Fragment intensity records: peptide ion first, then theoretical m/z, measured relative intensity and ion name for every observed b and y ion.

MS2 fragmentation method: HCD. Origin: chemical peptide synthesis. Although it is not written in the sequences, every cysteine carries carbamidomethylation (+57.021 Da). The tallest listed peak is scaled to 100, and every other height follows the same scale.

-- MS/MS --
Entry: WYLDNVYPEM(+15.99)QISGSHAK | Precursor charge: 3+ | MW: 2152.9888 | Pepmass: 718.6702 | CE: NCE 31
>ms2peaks
[147.11,8] "y1"
[218.15,10] "y2"
[350.15,46] "b2"
[350.19,2] "y7++"
[355.21,11] "y3"
[463.23,7] "b3"
[487.74,8] "y9++"
[499.26,20] "y5"
[552.26,4] "y10++"
[578.26,8] "b4"
[586.29,100] "y6"
[600.79,87] "y11++"
[682.32,36] "y12++"
[692.30,8] "b5"
[699.38,35] "y7"
[791.37,22] "b6"
[827.44,20] "y8"
[846.39,2] "y15++"
[902.93,2] "y16++"
[954.44,10] "b7"
[974.47,15] "y9"
[1103.52,8] "y10"
[1200.57,72] "y11"
[1363.63,14] "y12"

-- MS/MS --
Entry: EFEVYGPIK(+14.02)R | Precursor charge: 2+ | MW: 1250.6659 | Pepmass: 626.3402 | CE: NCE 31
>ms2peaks
[175.12,16] "y1"
[277.12,23] "b2"
[292.70,6] "y5++"
[317.23,5] "y2"
[374.23,19] "y6++"
[406.16,38] "b3"
[423.76,28] "y7++"
[488.28,23] "y8++"
[505.23,6] "b4"
[527.37,15] "y4"
[561.82,26] "y9++"
[584.39,64] "y5"
[747.45,100] "y6"
[846.52,37] "y7"
[975.56,38] "y8"
[1122.63,1] "y9"

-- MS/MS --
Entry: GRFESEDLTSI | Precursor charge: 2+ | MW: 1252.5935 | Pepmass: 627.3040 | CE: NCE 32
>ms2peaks
[132.10,17] "y1"
[214.13,2] "b2"
[219.13,38] "y2"
[320.18,3] "y3"
[411.17,4] "b7++"
[490.24,8] "b4"
[518.24,5] "b9++"
[577.27,5] "b5"
[706.32,9] "b6"
[821.34,100] "b7"
[934.43,27] "b8"
[1035.47,17] "b9"
[1122.51,4] "b10"

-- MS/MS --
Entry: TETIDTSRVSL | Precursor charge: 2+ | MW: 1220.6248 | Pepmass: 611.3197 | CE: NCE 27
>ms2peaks
[132.10,3] "y1"
[219.13,13] "y2"
[231.10,65] "b2"
[318.20,2] "y3"
[332.15,30] "b3"
[445.23,3] "b4"
[445.75,1] "y8++"
[452.72,5] "b8++"
[474.30,4] "y4"
[496.27,4] "y9++"
[502.26,2] "b9++"
[545.77,3] "b10++"
[560.26,3] "b5"
[561.34,12] "y5"
[662.38,28] "y6"
[777.41,100] "y7"
[890.49,41] "y8"
[904.44,6] "b8"
[991.54,86] "y9"
[1003.51,9] "b9"
[1090.54,2] "b10"
[1120.58,1] "y10"

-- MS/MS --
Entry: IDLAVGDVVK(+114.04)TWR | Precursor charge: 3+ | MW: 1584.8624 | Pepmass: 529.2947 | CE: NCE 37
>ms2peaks
[175.12,33] "y1"
[229.12,86] "b2"
[342.20,27] "b3"
[361.20,15] "y2"
[402.23,5] "y5++"
[413.24,12] "b4"
[462.25,61] "y3"
[512.31,6] "b5"
[704.38,82] "y4"
[803.45,62] "y5"
[902.52,29] "y6"
[1017.55,23] "y7"
[1074.57,100] "y8"
[1173.64,23] "y9"
[1244.67,7] "y10"

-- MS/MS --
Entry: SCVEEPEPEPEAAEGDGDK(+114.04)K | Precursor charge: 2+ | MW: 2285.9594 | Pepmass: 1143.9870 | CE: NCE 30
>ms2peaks
[248.07,77] "b2"
[347.14,59] "b3"
[389.25,48] "y2"
[476.18,63] "b4"
[504.28,3] "y3"
[561.30,32] "y4"
[605.22,47] "b5"
[615.78,21] "y11++"
[676.33,8] "y5"
[702.28,10] "b6"
[728.83,48] "y13++"
[733.35,39] "y6"
[831.32,26] "b7"
[841.88,55] "y15++"
[862.39,26] "y7"
[906.40,9] "y16++"
[933.43,34] "y8"
[1004.46,29] "y9"
[1020.46,4] "y18++"
[1057.41,12] "b9"
[1133.51,7] "y10"
[1230.56,100] "y11"
[1359.60,5] "y12"
[1456.66,87] "y13"
[1585.70,4] "y14"
[1682.75,78] "y15"
[1811.79,5] "y16"

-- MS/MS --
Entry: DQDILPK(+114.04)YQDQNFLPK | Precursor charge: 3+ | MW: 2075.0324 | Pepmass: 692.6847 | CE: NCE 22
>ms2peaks
[244.09,28] "b2"
[244.17,14] "y2"
[357.25,2] "y3"
[359.12,25] "b3"
[472.20,20] "b4"
[495.26,1] "y8++"
[576.79,2] "y9++"
[585.29,12] "b5"
[618.36,1] "y5"
[697.86,2] "y10++"
[746.38,100] "y11++"
[802.93,49] "y12++"
[859.47,12] "y13++"
[861.45,6] "y7"
[916.98,33] "y14++"
[924.48,1] "b7"
[989.51,3] "y8"
[1152.57,3] "y9"
[1491.76,2] "y11"

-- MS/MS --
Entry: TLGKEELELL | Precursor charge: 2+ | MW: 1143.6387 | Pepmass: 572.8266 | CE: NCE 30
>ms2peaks
[132.10,45] "y1"
[215.14,37] "b2"
[245.19,58] "y2"
[329.67,1] "b6++"
[374.23,2] "y3"
[386.22,4] "b7++"
[400.26,3] "b4"
[437.25,2] "y7++"
[450.74,15] "b8++"
[507.28,3] "b9++"
[529.30,8] "b5"
[658.34,20] "b6"
[771.42,26] "b7"
[873.49,2] "y7"
[900.47,100] "b8"
[930.51,33] "y8"
[1013.55,19] "b9"

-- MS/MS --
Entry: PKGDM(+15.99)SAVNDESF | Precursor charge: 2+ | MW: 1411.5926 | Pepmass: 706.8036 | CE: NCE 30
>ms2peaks
[166.09,55] "y1"
[226.15,12] "b2"
[253.12,100] "y2"
[352.16,3] "b7++"
[382.16,7] "y3"
[398.20,10] "b4"
[401.69,3] "b8++"
[458.71,9] "b9++"
[497.19,3] "y4"
[516.23,77] "b10++"
[545.24,13] "b5"
[580.75,37] "b11++"
[611.23,7] "y5"
[624.26,30] "b12++"
[632.27,10] "b6"
[703.31,33] "b7"
[781.34,1] "y7"
[802.38,64] "b8"
[868.37,1] "y8"
[916.42,31] "b9"
[1015.40,2] "y9"
[1031.45,30] "b10"
[1160.49,44] "b11"
[1247.52,10] "b12"
[1315.55,1] "y12"

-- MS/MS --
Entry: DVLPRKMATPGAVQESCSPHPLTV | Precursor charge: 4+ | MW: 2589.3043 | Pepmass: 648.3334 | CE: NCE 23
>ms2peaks
[118.09,27] "y1"
[215.10,13] "b2"
[219.13,20] "y2"
[328.19,7] "b3"
[429.27,13] "y4"
[446.25,13] "b13+++"
[488.94,20] "b14+++"
[499.24,13] "y9++"
[531.95,27] "b15+++"
[560.96,20] "b16+++"
[619.34,73] "b12++"
[627.79,7] "y11++"
[663.38,27] "y6"
[668.87,100] "b13++"
[721.35,7] "b20+++"
[732.90,60] "b14++"
[750.41,33] "y7"
[791.40,27] "b22+++"
[797.42,47] "b15++"
[825.08,33] "b23+++"
[840.94,20] "b16++"
[910.45,33] "y8"
[997.48,20] "y9"
[1126.52,20] "y10"